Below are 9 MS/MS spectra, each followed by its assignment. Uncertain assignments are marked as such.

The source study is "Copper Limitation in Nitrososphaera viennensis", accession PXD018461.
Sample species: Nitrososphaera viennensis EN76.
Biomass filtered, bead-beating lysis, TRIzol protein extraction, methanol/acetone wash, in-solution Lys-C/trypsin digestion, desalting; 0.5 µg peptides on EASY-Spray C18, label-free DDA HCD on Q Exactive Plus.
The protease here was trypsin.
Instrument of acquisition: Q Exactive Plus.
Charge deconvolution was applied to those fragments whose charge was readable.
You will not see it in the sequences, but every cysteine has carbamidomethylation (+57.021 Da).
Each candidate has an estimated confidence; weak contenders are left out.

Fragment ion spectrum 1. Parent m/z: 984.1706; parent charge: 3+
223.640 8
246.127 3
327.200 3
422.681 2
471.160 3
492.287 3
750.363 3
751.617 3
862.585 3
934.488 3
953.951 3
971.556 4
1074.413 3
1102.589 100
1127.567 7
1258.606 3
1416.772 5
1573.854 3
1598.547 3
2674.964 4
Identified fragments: 492.29 -> y4 | 934.49 -> y8 | 1102.59 -> y10 | 1127.57 -> b10 | 1258.61 -> b11 | 1416.77 -> y13
Peptide call: LTEEQGRELAMYLNSLPADDVLFGLR
How sure: tentative, 60%
Could also be: none in contention

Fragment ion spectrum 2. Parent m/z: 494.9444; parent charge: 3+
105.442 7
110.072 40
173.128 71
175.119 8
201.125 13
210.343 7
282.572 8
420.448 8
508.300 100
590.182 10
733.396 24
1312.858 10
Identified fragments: 110.07 -> imm H | 173.13 -> a2 | 175.12 -> y1 | 201.13 -> b2 | 508.30 -> y4 | 733.40 -> b7
Peptide call: SIIHPGQIEPVHR
How sure: fairly confident, 90%
Could also be: none in contention
Modified residues: none
Calculated mass: 1481.8103 Da
Cleavages seen: 4 of 12
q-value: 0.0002

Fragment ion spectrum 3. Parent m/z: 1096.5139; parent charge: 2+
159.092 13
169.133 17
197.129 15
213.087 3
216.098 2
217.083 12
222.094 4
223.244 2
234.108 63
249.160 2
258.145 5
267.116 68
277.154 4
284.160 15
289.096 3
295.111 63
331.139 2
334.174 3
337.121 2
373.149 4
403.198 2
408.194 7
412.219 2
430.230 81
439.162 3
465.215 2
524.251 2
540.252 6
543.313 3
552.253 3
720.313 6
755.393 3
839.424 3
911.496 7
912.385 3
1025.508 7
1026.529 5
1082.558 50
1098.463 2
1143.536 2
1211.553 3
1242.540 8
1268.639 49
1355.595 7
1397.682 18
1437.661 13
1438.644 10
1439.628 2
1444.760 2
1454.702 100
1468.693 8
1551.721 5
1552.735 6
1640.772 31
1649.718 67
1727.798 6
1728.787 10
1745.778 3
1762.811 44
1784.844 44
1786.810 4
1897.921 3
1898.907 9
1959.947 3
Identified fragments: 159.09 -> imm W | 169.13 -> internal PV-CO | 197.13 -> internal PV | 213.09 -> internal PD | 216.10 -> y2-H2O | 217.08 -> y2-NH3 | 234.11 -> y2 | 249.16 -> internal YL-CO | 258.15 -> internal LGS | 267.12 -> a2 | 277.15 -> internal YL | 284.16 -> internal PVS | 295.11 -> b2 | 331.14 -> internal GSW | 334.17 -> internal YLG | 373.15 -> internal WGE | 408.19 -> b3 | 412.22 -> y4-H2O | 430.23 -> y4 | 465.22 -> b4 | 524.25 -> a5 | 543.31 -> y5 | 552.25 -> b5 | 720.31 -> b6-H2O | 755.39 -> y7 | 911.50 -> y8 | 1082.56 -> y10 | 1268.64 -> y11 | 1397.68 -> y12 | 1454.70 -> y13 | 1640.77 -> y14 | 1649.72 -> b14 | 1727.80 -> y15 | 1728.79 -> y15 isotope | 1745.78 -> b15-NH3 | 1762.81 -> b15 | 1784.84 -> y16 | 1897.92 -> y17
Peptide call: MYLGSWGEWGNRPDLPVSQ
How sure: confident, 99%
Could also be: none in contention
Modified residues: none
Calculated mass: 2191.0157 Da
Cleavages seen: 13 of 18
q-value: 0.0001

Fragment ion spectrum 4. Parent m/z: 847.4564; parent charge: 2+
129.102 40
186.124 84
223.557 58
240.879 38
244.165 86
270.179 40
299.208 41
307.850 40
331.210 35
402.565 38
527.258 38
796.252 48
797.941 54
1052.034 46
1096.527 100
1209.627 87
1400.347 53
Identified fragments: 129.10 -> y1-H2O | 186.12 -> b2 | 299.21 -> b3 | 527.26 -> y5 | 1209.63 -> y12
Peptide call: GKIWLNGALVDHGDAK
How sure: fairly confident, 90%
Could also be: none in contention
Modified residues: none
Calculated mass: 1692.8948 Da
Cleavages seen: 4 of 15
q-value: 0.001

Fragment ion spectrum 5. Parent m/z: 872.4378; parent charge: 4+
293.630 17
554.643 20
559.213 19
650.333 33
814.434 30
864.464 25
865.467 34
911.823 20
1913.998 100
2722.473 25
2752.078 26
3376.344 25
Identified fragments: 650.33 -> y11++ | 864.46 -> y15++ | 1914.00 -> y16
Peptide call: TLEM(ox)YRPDFSGFLWTTILCLDNRNPAIAR
How sure: tentative, 60%
Could also be: none in contention

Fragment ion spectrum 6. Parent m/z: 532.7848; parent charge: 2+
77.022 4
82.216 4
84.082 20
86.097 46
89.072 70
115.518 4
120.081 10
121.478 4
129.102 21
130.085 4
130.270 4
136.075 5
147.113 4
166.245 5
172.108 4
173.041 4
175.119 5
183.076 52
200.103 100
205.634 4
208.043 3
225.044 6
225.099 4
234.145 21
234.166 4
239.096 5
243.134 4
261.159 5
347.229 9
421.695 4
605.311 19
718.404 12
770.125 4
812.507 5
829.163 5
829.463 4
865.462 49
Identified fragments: 84.08 -> imm K-NH3 | 86.10 -> imm L/I | 120.08 -> imm F | 129.10 -> y1-H2O | 130.09 -> y1-NH3 | 147.11 -> y1 | 172.11 -> a2 | 183.08 -> b2-NH3 | 200.10 -> b2 | 234.15 -> y2 | 243.13 -> internal LE | 261.16 -> internal FL | 347.23 -> y3 | 605.31 -> y5 | 718.40 -> y6 | 865.46 -> y7
Peptide call: AQFLEELSK
How sure: confident, 99%
Could also be: none in contention
Modified residues: none
Calculated mass: 1063.5550 Da
Cleavages seen: 6 of 8
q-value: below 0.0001

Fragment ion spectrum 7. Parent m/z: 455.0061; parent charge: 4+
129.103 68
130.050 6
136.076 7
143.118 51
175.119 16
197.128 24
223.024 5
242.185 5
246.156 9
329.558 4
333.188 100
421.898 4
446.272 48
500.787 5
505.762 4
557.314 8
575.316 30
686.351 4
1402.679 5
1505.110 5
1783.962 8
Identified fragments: 175.12 -> y1 | 242.19 -> b2 | 246.16 -> y2 | 333.19 -> y3 | 446.27 -> y4 | 500.79 -> b9++ | 575.32 -> y5 | 686.35 -> y6-H2O
Peptide call: KITGKELTELEELSAR
How sure: fairly confident, 90%
Could also be: none in contention
Modified residues: none
Calculated mass: 1815.9942 Da
Cleavages seen: 7 of 15
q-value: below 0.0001

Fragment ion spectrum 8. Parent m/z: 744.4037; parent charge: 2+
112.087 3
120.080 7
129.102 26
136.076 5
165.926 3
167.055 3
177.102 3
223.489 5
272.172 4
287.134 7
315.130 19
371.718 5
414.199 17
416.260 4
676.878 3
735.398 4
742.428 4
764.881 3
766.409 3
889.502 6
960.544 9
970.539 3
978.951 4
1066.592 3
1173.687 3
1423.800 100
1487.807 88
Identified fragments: 112.09 -> imm R-NH3 | 272.17 -> y2 | 371.72 -> y6++ | 735.40 -> parent-H2O++ | 742.43 -> y6 | 970.54 -> y8 | 1066.59 -> y9-NH3 | 1487.81 -> parent
Peptide call: AVM(ox)SLIDSNIRPR
How sure: fairly confident, 90%
Could also be: none in contention
Modified residues: oxidation on M3
Calculated mass: 1486.7926 Da
Cleavages seen: 3 of 12
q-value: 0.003

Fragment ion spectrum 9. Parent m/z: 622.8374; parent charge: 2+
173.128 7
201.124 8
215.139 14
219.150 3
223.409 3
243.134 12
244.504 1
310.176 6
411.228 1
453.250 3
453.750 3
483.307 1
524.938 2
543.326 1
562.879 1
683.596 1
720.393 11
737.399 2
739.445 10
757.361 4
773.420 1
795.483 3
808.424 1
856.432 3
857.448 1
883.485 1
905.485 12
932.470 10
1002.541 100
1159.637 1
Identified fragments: 215.14 -> a2 | 243.13 -> b2 | 453.25 -> y8++ | 453.75 -> y8++ isotope | 737.40 -> y6 | 905.49 -> y8 | 1002.54 -> y9
Peptide call: IEPPAWSAFVK
How sure: fairly confident, 90%
Could also be: none in contention
Modified residues: none
Calculated mass: 1243.6601 Da
Cleavages seen: 3 of 10
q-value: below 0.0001